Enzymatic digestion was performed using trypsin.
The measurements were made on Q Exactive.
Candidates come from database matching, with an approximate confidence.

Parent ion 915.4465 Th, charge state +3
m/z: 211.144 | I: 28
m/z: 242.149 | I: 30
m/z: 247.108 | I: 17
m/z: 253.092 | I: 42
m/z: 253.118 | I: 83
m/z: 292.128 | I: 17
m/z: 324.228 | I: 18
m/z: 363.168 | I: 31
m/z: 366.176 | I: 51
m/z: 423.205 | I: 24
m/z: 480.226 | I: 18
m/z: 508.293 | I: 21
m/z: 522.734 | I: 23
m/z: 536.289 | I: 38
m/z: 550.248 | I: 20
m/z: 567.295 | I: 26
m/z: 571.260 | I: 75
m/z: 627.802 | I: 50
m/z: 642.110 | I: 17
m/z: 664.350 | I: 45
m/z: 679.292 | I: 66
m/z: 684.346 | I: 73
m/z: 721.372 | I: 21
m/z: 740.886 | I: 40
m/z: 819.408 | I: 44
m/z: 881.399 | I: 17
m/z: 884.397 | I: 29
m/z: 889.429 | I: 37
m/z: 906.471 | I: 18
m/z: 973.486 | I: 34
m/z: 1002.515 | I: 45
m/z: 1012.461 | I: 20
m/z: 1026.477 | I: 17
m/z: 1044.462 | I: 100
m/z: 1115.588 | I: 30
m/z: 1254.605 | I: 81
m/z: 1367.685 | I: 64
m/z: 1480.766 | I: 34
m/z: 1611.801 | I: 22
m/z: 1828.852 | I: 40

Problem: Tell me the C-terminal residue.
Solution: Alanine (A).

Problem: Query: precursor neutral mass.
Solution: Neutral mass = 3 × (m/z − 1.00728) = 2743.318 Da.

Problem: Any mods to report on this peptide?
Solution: Yes. Mods: carbamidomethylation on C15.

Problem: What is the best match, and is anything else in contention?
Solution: DHLPPPEEEPLILMC(cam)GPPPMIQYA [very high, 99%]

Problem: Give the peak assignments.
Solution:
  253.12 y2
  819.41 y7
  973.49 y9
  253.09 b2
  366.18 b3
  1044.46 b9
  522.73 b9^2
  571.26 b10^2
  1254.61 b11
  627.80 b11^2
  1367.69 b12
  684.35 b12^2
  1480.77 b13
  740.89 b13^2
  1611.80 b14
  1828.85 b16
  363.17 y3-18
  211.14 internal LP
  242.15 internal IQ
  292.13 internal QY
  324.23 internal PLI
  423.21 internal PPPM
  536.29 internal PPPMI
  550.25 internal PPPEE
  567.30 internal PPMIQ
  664.35 internal PPPMIQ
  679.29 internal PPPEEE